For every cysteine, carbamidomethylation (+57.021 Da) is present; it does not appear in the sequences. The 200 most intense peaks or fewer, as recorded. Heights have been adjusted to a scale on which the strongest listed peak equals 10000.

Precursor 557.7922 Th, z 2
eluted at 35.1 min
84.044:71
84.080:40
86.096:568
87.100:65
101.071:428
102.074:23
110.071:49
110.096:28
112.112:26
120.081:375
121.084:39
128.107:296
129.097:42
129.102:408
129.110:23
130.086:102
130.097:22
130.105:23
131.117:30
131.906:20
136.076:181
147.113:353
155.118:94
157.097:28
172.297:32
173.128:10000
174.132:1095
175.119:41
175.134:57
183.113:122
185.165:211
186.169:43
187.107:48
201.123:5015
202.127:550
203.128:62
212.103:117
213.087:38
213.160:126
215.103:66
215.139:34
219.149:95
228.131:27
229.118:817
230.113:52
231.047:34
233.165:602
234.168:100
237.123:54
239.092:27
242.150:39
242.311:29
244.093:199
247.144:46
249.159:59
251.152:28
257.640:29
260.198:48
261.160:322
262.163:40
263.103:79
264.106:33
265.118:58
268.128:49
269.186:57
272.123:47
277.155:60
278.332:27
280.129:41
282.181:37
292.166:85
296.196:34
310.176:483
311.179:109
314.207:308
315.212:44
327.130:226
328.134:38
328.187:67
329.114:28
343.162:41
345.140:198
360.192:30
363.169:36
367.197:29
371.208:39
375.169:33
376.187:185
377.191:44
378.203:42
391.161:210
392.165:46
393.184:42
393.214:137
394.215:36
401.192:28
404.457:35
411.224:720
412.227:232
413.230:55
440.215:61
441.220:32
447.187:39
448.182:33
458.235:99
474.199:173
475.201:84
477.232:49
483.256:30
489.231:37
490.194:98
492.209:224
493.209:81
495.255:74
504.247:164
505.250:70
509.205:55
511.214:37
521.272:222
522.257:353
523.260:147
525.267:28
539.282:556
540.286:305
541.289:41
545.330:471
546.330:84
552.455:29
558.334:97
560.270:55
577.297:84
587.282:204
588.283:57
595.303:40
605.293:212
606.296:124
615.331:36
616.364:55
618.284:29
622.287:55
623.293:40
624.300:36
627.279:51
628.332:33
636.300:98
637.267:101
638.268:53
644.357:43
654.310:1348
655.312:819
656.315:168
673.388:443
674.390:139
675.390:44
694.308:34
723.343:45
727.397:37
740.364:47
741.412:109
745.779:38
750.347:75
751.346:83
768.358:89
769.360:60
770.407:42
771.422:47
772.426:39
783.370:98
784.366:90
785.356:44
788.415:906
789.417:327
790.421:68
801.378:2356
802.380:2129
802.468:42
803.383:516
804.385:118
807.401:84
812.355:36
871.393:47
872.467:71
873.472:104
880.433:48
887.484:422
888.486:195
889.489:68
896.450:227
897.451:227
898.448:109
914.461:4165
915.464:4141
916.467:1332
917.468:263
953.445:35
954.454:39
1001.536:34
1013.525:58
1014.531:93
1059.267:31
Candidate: TVLFDQTYK 99%
Chemical formula: C52H79N11O16
Calculated monoisotopic mass: 1113.5706 Da
Share of listed intensity explained: 82%
Cleavages seen: 8 of 8
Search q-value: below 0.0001
Residues whose order the peaks leave open: none
Fragment matches:
- imm(Q-NH3), 84.044
- imm(K-NH3), 84.080
- imm(L/I), 86.096
- imm(L/I) 13C, 87.100
- imm(Q), 101.071
- imm(Q) 13C, 102.074
- imm(F), 120.081
- imm(F) 13C, 121.084
- y1-H2O, 129.102
- y1-NH3, 130.086
- imm(Y), 136.076
- y1, 147.113
- a2, 173.128
- a2 13C, 174.132
- a2 13C2, 175.134
- b2-H2O, 183.113
- int. VL-CO, 185.165
- int. VL-CO 13C, 186.169
- b2, 201.123
- b2 13C, 202.127
- b2 13C2, 203.128
- int. QT-H2O, 212.103
- int. VL, 213.160
- int. QT, 230.113
- int. LF-CO, 233.165
- int. LF-CO 13C, 234.168
- int. TY-CO, 237.123
- int. DQ, 244.093
- int. LF, 261.160
- int. LF 13C, 262.163
- int. FD, 263.103
- int. FD 13C, 264.106
- int. TY, 265.118
- y2-H2O, 292.166
- b3-H2O, 296.196
- y2, 310.176
- y2 13C, 311.179
- b3, 314.207
- b3 13C, 315.212
- int. DQT-H2O, 327.130
- int. DQT-H2O 13C, 328.134
- int. DQT, 345.140
- int. LFD, 376.187
- int. LFD 13C, 377.191
- int. FDQ, 391.161
- int. FDQ 13C, 392.165
- y3-H2O, 393.214
- y3-H2O 13C, 394.215
- y6++, 401.192
- y3, 411.224
- y3 13C, 412.227
- y3 13C2, 413.230
- int. FDQT, 492.209
- int. FDQT 13C, 493.209
- int. LFDQ, 504.247
- int. LFDQ 13C, 505.250
- y4-H2O, 521.272
- y4-NH3, 522.257
- y4-NH3 13C, 523.260
- y4, 539.282
- y4 13C, 540.286
- y4 13C2, 541.289
- y5-H2O, 636.300
- y5, 654.310
- y5 13C, 655.312
- y5 13C2, 656.315
- y6-H2O, 783.370
- y6-H2O 13C, 784.366
- y6, 801.378
- y6 13C, 802.380
- y6 13C2, 803.383
- y6 13C3, 804.385
- y7-H2O, 896.450
- y7-H2O 13C, 897.451
- y7-H2O 13C2, 898.448
- y7, 914.461
- y7 13C, 915.464
- y7 13C2, 916.467
- y7 13C3, 917.468
- y8, 1013.525
Likely also present: DLVDGAPSTIK, 2+, precursor 558.30. Ions: b2 229.118, y2 260.198, b3 328.187, y5 545.330, y6 616.364, y7 673.388, y8 788.415, y9 887.484

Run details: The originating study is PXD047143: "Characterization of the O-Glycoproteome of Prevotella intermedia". The sample derives from Prevotella intermedia ATCC 25611 = DSM 20706. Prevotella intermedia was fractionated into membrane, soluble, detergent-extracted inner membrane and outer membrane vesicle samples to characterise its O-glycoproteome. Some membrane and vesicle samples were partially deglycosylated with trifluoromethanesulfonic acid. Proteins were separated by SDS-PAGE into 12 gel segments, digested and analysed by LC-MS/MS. Conditions of this sample: strain: ATCC 25611. Digestion enzyme: trypsin. Spectra from Orbitrap Fusion Lumos.